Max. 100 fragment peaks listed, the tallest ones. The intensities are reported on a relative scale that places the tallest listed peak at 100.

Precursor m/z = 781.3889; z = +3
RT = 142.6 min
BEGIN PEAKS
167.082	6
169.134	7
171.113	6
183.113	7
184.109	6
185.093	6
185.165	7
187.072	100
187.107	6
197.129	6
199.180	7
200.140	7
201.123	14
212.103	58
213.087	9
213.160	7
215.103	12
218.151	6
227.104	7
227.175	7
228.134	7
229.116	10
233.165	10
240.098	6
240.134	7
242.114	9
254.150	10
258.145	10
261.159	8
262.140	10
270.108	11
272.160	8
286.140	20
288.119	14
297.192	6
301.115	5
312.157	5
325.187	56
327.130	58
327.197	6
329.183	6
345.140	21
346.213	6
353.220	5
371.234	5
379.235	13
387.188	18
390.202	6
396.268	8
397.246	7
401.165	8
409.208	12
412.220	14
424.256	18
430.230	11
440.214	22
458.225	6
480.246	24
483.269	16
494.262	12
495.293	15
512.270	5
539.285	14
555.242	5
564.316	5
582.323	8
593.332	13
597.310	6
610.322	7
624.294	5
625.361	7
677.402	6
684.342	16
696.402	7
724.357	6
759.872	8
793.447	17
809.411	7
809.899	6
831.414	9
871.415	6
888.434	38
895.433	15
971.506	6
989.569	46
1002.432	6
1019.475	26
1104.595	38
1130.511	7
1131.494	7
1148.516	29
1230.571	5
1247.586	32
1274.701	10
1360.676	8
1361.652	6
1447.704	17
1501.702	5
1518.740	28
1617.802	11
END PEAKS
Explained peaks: b(2) (187.072); int. DPN (327.130); int. PNL (325.187); y(8) (888.434); y(11) (1247.586); y(10) (1148.516); y(14) (1518.740); y(9) (1019.475); int. DPNL (440.214); b(3) (286.140); int. PNLV (424.256); y(13) (1447.704); y(6) (684.342); y(4) (483.269); int. PNLVA (495.293); y(2)-NH3 (201.123); y(15) (1617.802); int. ASI-H2O (254.150); a(3) (258.145); y(7) (831.414); int. ASI (272.160); int. PNLVAS (582.323); y(14)++ (759.872); y(12) (1360.676); b(4) (401.165); y(2)-H2O (200.140); y(10)-H2O (1130.511); y(15)++ (809.411); y(10)-NH3 (1131.494); y(2) (218.151); y(5) (597.310); y(3)-NH3 (329.183); y(3) (346.213); y(8)-NH3 (871.415); y(18)++ (971.506); y(13)++ (724.357); y(11)++ (624.294); y(14)-NH3 (1501.702); y(11)-NH3 (1230.571); int. VDP (312.157)
Possible sequences:
  GEVDPNLVASIVEMGFSNHQAK (confidence 0.99)
Molecular formula: C101H160N28O34S; Calculated monoisotopic mass: 2341.1372 Da; Mass error: +3.3 ppm; Share of listed intensity explained: 51%; Backbone bonds with an ion: 17 of 21; From protein: Ubiquitin carboxyl-terminal hydrolase (usp-5, A0A8D9I6U5); Protein positions: 657-678; Species: Caenorhabditis elegans; Stretches of unproven order: G1-E2, P5-L7, A21-K22

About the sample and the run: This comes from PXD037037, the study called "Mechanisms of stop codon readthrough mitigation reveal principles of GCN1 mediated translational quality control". The study covers Caenorhabditis elegans and Homo sapiens. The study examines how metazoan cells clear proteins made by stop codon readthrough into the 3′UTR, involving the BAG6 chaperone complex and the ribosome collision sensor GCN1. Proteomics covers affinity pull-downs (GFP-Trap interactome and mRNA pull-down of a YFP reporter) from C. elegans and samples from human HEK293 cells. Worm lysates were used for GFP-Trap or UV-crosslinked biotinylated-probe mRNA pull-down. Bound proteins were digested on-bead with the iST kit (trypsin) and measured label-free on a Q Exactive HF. The protease used was trypsin. MS/MS on Q Exactive HF, fragmentation by HCD.